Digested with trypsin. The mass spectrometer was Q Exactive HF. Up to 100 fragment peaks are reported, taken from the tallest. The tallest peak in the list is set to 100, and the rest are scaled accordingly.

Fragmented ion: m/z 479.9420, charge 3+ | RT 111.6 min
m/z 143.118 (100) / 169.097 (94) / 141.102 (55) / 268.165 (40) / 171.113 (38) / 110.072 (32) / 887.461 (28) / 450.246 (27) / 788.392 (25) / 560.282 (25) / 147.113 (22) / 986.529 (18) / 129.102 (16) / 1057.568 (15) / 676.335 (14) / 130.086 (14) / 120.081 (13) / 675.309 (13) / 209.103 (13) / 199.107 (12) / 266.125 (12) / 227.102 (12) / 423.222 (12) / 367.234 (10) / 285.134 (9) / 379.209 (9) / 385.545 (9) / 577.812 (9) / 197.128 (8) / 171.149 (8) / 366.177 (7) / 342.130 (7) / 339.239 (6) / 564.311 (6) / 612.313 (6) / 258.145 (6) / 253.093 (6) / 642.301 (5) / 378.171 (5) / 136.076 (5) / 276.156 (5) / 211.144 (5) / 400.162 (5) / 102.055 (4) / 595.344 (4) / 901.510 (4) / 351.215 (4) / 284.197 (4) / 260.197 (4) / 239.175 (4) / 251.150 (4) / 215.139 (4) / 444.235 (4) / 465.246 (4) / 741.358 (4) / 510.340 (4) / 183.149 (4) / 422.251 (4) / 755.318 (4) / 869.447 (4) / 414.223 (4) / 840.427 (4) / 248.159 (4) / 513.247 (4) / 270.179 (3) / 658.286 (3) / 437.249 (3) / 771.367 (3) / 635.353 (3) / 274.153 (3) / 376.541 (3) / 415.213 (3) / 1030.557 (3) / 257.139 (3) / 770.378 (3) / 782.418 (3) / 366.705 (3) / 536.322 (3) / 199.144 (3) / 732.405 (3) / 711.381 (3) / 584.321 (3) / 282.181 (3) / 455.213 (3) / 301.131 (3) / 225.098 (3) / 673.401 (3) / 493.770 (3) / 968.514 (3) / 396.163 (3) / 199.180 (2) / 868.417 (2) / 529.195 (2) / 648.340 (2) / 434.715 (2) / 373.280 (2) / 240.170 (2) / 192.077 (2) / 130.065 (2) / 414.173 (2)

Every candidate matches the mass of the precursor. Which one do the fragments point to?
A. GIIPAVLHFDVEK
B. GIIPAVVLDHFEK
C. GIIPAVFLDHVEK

Option B. Count of matched b and y ions: 10 for A, 14 for B and 10 for C.

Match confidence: 0.99
Explained peaks: 147.11 (y1), 276.16 (y2), 423.22 (y3), 560.28 (y4), 675.31 (y5), 788.39 (y6), 887.46 (y7), 444.24 (y7^2), 986.53 (y8), 493.77 (y8^2), 1057.57 (y9), 577.81 (y10^2), 385.55 (y10^3), 171.11 (b2), 284.20 (b3), 129.10 (y1-H2O), 130.09 (y1-NH3), 258.15 (y2-H2O), 658.29 (y5-NH3), 770.38 (y6-H2O), 771.37 (y6-NH3), 869.45 (y7-H2O), 968.51 (y8-H2O), 143.12 (a2), 141.10 (internal PA-CO), 169.10 (internal PA), 171.15 (internal VV-CO), 183.15 (internal IP-CO), 199.14 (internal VV), 211.14 (internal IP), 225.10 (internal DH-CO), 253.09 (internal DH), 257.14 (internal HF-CO), 268.17 (internal PAV), 270.18 (internal AVV), 282.18 (internal IPA), 285.13 (internal HF), 366.18 (internal LDH), 367.23 (internal PAVV), 396.16 (internal HFE-H2O), 400.16 (internal DHF), 414.17 (internal HFE), 465.25 (internal VLDH), 513.25 (internal LDHF), 595.34 (internal PAVVLD), 102.06 (Imm-E), 110.07 (Imm-H), 120.08 (Imm-F)